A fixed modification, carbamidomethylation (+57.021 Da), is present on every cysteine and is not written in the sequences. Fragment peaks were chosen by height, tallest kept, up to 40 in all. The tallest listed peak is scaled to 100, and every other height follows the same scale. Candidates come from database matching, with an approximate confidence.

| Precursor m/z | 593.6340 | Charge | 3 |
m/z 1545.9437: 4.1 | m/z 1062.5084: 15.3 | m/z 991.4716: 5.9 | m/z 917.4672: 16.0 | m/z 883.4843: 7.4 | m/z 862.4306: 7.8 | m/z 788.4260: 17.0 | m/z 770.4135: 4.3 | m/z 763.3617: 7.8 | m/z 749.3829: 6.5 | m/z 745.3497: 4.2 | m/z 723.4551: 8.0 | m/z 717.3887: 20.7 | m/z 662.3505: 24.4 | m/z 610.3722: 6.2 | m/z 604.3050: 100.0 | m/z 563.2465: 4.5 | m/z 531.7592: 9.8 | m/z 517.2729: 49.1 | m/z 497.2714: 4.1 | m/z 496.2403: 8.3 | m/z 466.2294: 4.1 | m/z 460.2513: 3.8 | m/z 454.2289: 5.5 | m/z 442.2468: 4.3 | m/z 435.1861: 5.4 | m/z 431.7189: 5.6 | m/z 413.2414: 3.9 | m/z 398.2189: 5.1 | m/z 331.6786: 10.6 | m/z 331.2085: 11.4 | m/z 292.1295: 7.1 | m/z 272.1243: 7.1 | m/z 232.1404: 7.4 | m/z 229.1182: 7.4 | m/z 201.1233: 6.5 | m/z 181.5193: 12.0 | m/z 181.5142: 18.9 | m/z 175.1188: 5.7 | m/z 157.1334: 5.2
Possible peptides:
* AAEYQSLVEALSGEVGR (confidence 99%)
Modified residues: none
Calculated monoisotopic mass: 1777.8846 Da
Error: -2.5 ppm
Share of listed intensity explained: 68%
Organism: Chlamydomonas reinhardtii
Measured neutral mass: 1777.880 Da
Assignments: 175.1188 [y1], 201.1233 [internal SL], 229.1182 [internal VE], 232.1404 [y2], 272.1243 [b3], 292.1295 [internal YQ], 331.2085 [y3], 413.2414 [internal LVEA], 435.1861 [b4], 460.2513 [y4], 517.2729 [y5], 563.2465 [b5], 604.3050 [y6], 717.3887 [y7], 745.3497 [b7-H2O], 763.3617 [b7], 770.4135 [y8-H2O], 788.4260 [y8], 862.4306 [b8], 917.4672 [y9], 991.4716 [b9], 1062.5084 [b10]

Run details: Sample: Chlamydomonas reinhardtii. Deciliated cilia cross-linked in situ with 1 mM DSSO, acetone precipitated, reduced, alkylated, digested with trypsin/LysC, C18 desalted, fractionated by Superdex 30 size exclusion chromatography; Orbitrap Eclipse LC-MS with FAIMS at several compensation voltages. Experimental condition: strain: CC-4422 (dhc1b-3, mt+); genotype: dhc1b-3 temperature-sensitive dynein-2 heavy chain mutant; material: cilia; treatment: 34 °C for 10 hours, in situ DSSO cross-linking; medium: Tris-acetate-phosphate (TAP); extract: DSSO cross-linked peptides, size exclusion chromatography fraction; fraction: SEC C4. Enzyme used for proteolysis: trypsin. Measurements were performed with Orbitrap Eclipse as the instrument.